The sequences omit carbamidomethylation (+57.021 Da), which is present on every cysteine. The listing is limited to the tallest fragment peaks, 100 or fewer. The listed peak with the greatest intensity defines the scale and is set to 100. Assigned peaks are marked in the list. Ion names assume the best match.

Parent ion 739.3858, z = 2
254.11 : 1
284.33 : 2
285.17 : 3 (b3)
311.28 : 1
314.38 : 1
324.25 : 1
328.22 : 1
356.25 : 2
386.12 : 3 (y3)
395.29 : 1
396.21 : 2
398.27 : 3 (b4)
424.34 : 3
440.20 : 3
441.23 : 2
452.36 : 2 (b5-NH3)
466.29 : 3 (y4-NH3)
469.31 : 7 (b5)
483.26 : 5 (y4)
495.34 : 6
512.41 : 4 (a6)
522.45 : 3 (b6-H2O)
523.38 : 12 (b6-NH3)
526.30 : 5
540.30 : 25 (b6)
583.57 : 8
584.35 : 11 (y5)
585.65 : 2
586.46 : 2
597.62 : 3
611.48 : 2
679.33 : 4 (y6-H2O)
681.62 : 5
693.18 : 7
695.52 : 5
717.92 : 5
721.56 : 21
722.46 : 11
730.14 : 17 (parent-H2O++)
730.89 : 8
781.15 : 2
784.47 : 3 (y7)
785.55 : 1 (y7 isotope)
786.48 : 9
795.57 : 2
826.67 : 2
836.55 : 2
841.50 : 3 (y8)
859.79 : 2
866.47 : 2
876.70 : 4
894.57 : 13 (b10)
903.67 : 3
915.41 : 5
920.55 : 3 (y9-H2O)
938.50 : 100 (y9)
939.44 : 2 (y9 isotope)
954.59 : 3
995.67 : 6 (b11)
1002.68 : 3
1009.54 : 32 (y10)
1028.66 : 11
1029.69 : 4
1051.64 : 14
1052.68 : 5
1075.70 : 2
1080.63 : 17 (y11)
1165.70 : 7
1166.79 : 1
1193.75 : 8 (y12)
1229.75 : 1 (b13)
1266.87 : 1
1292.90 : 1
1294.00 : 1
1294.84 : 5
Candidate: GQVLAAPGSITPHTE
Certainty: secure
Mods: none
Elemental formula: C64H104N18O22
Theoretical neutral mass: 1476.7573 Da
Mass error: -0.1 ppm
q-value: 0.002
Taxon: Staphylococcus aureus
Precursor neutral mass: 1476.757 Da
Termini: one end was not made by the enzyme
Residues whose order the peaks leave open: G1-V3, S9-I10, T14-E15

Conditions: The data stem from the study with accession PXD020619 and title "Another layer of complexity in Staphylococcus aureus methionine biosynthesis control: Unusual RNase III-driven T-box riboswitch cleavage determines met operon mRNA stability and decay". Sample: Staphylococcus aureus subsp. aureus str. Newman. Experimental condition: strain: Newman; material: cells; medium: chemically defined medium without methionine; treatment: methionine addition after methionine deprivation; dose: 10 mM methionine. The proteins underwent trypsin digestion. The fragment scans are low resolution (about ±0.5 m/z).